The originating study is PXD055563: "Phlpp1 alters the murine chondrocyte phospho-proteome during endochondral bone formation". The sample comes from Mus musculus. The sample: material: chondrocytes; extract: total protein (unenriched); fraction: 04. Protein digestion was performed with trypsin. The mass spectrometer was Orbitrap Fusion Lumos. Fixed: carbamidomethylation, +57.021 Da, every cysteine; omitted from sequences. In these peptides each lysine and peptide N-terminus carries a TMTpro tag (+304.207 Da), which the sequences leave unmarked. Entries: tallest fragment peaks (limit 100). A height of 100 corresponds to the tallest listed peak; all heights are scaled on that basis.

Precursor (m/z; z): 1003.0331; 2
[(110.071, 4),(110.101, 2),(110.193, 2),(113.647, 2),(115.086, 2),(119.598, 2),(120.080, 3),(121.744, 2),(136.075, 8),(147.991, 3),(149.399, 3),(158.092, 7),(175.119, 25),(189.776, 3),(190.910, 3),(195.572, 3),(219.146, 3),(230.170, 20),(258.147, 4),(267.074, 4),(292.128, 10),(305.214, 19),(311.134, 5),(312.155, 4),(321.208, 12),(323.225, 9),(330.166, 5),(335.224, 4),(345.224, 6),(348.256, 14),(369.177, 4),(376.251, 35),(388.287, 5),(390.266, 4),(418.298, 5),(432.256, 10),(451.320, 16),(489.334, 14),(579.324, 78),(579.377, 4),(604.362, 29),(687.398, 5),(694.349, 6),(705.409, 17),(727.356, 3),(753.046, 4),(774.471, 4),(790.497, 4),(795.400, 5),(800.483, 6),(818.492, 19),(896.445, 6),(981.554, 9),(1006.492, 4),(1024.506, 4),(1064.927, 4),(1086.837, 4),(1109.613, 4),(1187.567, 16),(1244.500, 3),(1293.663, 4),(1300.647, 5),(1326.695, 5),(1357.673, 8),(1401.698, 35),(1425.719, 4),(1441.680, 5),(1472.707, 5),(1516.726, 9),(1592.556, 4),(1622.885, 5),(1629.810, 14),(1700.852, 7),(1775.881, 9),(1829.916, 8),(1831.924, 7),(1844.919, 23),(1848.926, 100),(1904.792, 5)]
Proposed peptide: AIDTIYQTTDFSGIR
How sure: confident, 99%
Competing matches: nothing close
PTMs: only the fixed ones
Formula: C83[13C]7H142N20[15N]2O29
Monoisotopic mass: 2004.0489 Da
Cleavages seen: 13 of 14
From protein: Disintegrin and metalloproteinase domain-containing protein 10 (Adam10, O35598)
Measured neutral mass: 2004.052 Da
Order not fixed by the main ion series: G13-I14
Marked peaks:
y1 +R	175.12
y3 +GI	345.22
y4 +S	432.26
y5 +F	579.32
y6 +D	694.35
y7 +T	795.40
y8 +T	896.45
y9 +Q	1024.51
y10 +Y	1187.57
y11 +I	1300.65
y12 +T	1401.70
y13 +D	1516.73
y14 +I	1629.81
b1 +A	376.25
b2 +I	489.33
b3 +D	604.36
b4 +T	705.41
b5 +I	818.49
b6 +Y	981.55
b7 +Q	1109.61
y1-NH3	158.09
y9-H2O	1006.49
b4-H2O	687.40
b5-H2O	800.48
a1	348.26
a5	790.50
internal SGI	258.15
internal YQ	292.13
internal IDT-H2O	312.16
internal IDT	330.17
immonium F	120.08
immonium Y	136.08
whole tag	305.21